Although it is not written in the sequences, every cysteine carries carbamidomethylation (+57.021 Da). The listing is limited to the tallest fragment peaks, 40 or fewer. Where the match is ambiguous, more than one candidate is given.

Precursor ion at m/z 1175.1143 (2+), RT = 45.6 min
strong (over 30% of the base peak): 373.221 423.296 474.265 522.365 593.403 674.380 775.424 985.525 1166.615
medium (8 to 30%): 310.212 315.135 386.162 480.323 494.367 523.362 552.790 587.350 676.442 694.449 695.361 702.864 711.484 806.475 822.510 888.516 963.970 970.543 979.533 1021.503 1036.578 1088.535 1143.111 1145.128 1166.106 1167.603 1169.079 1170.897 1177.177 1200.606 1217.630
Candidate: IPVIVATQMM(+15.99)ETMITSLTPTR
Conf.: 60%
Other candidates: IPVIVATQM(+15.99)METMITSLTPTR, probability 25%; IPVIVATQMMETM(+15.99)ITSLTPTR, probability 10%
The fragments leave the site open.
Annotated peaks (top candidate): 310.21 b3 | 373.22 y3 | 423.30 b4 | 474.27 y4 | 494.37 a5 | 522.37 b5 | 587.35 y5 | 593.40 b6 | 674.38 y6 | 676.44 b7-H2O | 694.45 b7 | 775.42 y7 | 822.51 b8 | 888.52 y8 | 963.97 y17++ | 1036.58 b10-CH4SO | 1143.11 precursor-CH4SO++ | 1166.11 precursor-H2O++ | 1166.62 precursor-H2O++ isotope

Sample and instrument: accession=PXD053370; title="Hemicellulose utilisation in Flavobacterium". The sample was taken from Flavobacterium sp. F52. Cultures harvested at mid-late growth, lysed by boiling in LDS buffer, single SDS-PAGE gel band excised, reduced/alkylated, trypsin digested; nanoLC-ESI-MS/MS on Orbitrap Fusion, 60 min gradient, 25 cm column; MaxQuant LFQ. Recorded for this sample: strain: DSM2064 (UW101); material: whole cells; medium: minimal A medium with glucose. Proteolytic enzyme: trypsin. The spectra were recorded on Orbitrap Fusion.